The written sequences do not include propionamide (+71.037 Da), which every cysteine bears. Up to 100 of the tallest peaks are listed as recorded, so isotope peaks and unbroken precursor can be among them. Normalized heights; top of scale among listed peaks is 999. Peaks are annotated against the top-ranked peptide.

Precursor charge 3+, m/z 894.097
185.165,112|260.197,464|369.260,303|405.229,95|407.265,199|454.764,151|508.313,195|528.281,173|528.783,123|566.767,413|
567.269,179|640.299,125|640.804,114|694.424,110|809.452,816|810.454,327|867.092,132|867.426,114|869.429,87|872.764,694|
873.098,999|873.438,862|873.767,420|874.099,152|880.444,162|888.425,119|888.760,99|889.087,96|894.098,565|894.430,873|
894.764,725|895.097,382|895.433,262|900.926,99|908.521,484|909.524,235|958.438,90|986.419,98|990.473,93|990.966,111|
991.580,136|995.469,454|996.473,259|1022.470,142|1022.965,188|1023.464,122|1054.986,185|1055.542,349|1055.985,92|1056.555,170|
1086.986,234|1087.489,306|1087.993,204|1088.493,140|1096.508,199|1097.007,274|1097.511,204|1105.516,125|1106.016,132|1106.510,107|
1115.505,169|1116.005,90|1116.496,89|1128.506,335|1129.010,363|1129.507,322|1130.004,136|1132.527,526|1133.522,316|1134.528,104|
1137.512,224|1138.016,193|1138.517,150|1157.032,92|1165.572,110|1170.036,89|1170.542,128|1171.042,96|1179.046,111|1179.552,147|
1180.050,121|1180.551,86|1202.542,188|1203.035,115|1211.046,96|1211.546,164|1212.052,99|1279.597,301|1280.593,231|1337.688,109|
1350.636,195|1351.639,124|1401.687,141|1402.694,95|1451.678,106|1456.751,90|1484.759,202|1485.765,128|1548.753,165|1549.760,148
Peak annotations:
  260.197 y2 +LK
  407.265 y3 +F
  508.313 y4 +T
  880.444 y7 +NEE
  995.469 y8 +D
  1132.527 y9 +H
  566.767 y9 2+
  1279.597 y10 +F
  640.299 y10 2+
  1350.636 y11 +A
  1451.678 y12 +T
  369.260 b3 +LVR
  694.424 b6 +PEV
  809.452 b7 +D
  405.229 b7 2+
  908.521 b8 +V
  454.764 b8 2+
  528.281 b9 2+ +M[Oxidation]
  1401.687 b12 +CTA
  1548.753 b13 +F
  900.926 b15 2+ +HD
  1022.470 b17 2+ +NE
  1086.986 b18 2+ +E
  1137.512 b19 2+ +T
  1211.046 b20 2+ +F
  1115.505 y9-NH3
  1337.688 b12-CH4SO
  1484.759 b13-CH4SO
  1128.506 b19-H2O 2+
  1202.542 b20-NH3 2+
  185.165 a2
  872.764 prec-CH4SO 3+
  888.425 prec-NH3 3+
  894.098 prec 3+
  528.783 b9 2+ 13C
  567.269 y9 2+ 13C
  640.804 y10 2+ 13C
  810.454 b7 13C
  873.098 prec-CH4SO 3+ 13C
  873.438 prec-CH4SO 3+ 13C2
  873.767 prec-CH4SO 3+ 13C3
  888.760 prec-NH3 3+ 13C
  889.087 prec-NH3 3+ 13C2
  894.430 prec 3+ 13C
  894.764 prec 3+ 13C2
  895.097 prec 3+ 13C3
  909.524 b8 13C
  996.473 y8 13C
  1022.965 b17 2+ 13C
  1023.464 b17 2+ 13C2
  1087.489 b18 2+ 13C
  1087.993 b18 2+ 13C2
  1088.493 b18 2+ 13C3
  1129.010 b19-H2O 2+ 13C
  1129.507 b19-H2O 2+ 13C2
  1130.004 b19-H2O 2+ 13C3
  1133.522 y9 13C
  1134.528 y9 13C2
  1138.016 b19 2+ 13C
  1138.517 b19 2+ 13C2
  1203.035 b20-NH3 2+ 13C
  1211.546 b20 2+ 13C
  1212.052 b20 2+ 13C2
  1280.593 y10 13C
  1351.639 y11 13C
  1402.694 b12 13C
  1485.765 b13-CH4SO 13C
  1549.760 b13 13C
Shortlist: {"LVRPEVDVM[Oxidation]CTAFHDNEETFLK": 0.99}
PTMs: oxidation on M9
Theoretical neutral mass: 2679.2673 Da
Intensity explained: 81%
Backbone bonds with an ion: 15 of 21
Protein match: Albumin (ALB, P02768)
Protein positions: 139-160
Species: Homo sapiens

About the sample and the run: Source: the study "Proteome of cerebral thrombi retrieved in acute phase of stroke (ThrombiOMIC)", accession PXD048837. Species of origin: Homo sapiens. The proteins were cleaved with trypsin. Mass spectrometer Q Exactive, fragmentation HCD.